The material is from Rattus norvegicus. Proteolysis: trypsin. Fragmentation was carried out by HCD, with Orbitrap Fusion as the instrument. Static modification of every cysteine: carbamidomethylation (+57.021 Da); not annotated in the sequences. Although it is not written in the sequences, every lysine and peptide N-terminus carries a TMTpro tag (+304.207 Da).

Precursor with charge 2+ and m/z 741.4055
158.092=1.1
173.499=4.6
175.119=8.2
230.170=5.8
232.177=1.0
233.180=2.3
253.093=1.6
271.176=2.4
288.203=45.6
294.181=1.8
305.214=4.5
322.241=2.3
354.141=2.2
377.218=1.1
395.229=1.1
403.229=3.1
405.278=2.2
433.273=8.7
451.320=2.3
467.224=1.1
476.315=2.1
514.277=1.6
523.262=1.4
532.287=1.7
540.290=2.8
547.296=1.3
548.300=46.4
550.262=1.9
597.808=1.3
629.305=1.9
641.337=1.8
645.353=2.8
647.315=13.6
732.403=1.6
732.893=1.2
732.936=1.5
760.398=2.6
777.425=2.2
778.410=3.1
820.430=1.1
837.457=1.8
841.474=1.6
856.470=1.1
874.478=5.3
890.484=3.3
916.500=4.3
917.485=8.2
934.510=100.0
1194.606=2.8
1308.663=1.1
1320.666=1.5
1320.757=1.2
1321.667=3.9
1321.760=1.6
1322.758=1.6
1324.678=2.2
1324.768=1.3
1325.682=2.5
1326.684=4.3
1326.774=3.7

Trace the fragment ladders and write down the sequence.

Neutral mass 1480.796 Da (precursor m/z 741.4055, 2+).

y ladder, starting at 19.018 for water plus a proton, read from the C-terminus:
y1 175.119: +156.101 = R
y2 288.203: +113.084 = L/I
y3 403.229: +115.026 = D
y4 540.290: +137.061 = H
y5 641.337: +101.047 = T
y7 837.457: +196.120 = possibly P + V (order not shown)
y8 934.510: +97.053 = P
Intact peptide (MH+) less the final y ion: 547.29 = possibly D + Q, or E + N, or G + W, after taking off the terminal +304.21 (order not shown)

b ions: N-terminus first, starting mass one proton (1.007):
b1 433.273: +432.266 = Q with the terminal +304.21
b2 548.300: +115.027 = D
b3 645.353: +97.053 = P
b5 841.474: +196.121 = possibly P + V (order not shown)
b 1194.606: +353.132 = unidentified residues
Remainder from the last b ion to MH+ minus water: 269.19 = possibly L/I + R (order not shown)

Result: QDP[gap 196.121]THDLR, incomplete where a mass is shown. L = Leu or Ile.

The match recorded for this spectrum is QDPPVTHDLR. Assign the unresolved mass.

The gap of 196.121 is PV, calculated 196.121.
Its calculated mass is 1480.796 Da, and the precursor gives 1480.796.

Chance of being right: 99%
Labelled peaks: y8 (934.51), b2 (548.30), y2 (288.20), int PPVTHD (647.32), b1 (433.27), y8-17 (917.49), y1 (175.12), tag ion (305.21), y8-18 (916.50), y3 (403.23), b8 (1194.61), b3 (645.35), y4 (540.29), y2-17 (271.18), a1 (405.28), int THD (354.14), int PVTHD (550.26), y5 (641.34), int PPV (294.18), y7 (837.46), int PPVTH (532.29), b5 (841.47), precursor-18^2+ (732.40), int HD (253.09), y4-17 (523.26), b8^2+ (597.81), precursor-17^2+ (732.89), y1-17 (158.09), int PPVT (395.23), y7-17 (820.43), int THDL (467.22)